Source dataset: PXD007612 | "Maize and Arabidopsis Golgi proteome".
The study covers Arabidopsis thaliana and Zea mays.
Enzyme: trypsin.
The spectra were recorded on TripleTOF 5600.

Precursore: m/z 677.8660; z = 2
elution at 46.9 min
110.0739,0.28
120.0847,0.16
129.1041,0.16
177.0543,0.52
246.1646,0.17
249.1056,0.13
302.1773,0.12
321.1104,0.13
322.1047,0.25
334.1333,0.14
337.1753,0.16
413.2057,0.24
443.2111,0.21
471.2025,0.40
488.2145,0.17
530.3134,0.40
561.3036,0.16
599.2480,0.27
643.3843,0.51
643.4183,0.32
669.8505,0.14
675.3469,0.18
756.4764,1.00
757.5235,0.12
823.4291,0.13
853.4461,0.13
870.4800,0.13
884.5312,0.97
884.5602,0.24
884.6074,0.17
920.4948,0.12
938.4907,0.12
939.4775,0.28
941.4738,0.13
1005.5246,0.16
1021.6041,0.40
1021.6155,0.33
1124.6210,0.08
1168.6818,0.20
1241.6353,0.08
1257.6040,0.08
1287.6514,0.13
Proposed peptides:
1. DAFHQILNGLAR - 99%
Modified residues: none
Elemental formula: C60H95N19O17
Precursor mass error: +1.6 ppm
Share of listed intensity explained: 53%
Measured neutral mass: 1353.717 Da
Fragment ions: 110.07 imm. H; 246.16 y2; 334.13 b3; 413.21 b7^2+; 443.21 a4; 471.20 b4; 530.31 y5; 599.25 b5; 643.38 y6; 756.48 y7; 884.53 y8; 939.48 b8; 1021.60 y9; 1168.68 y10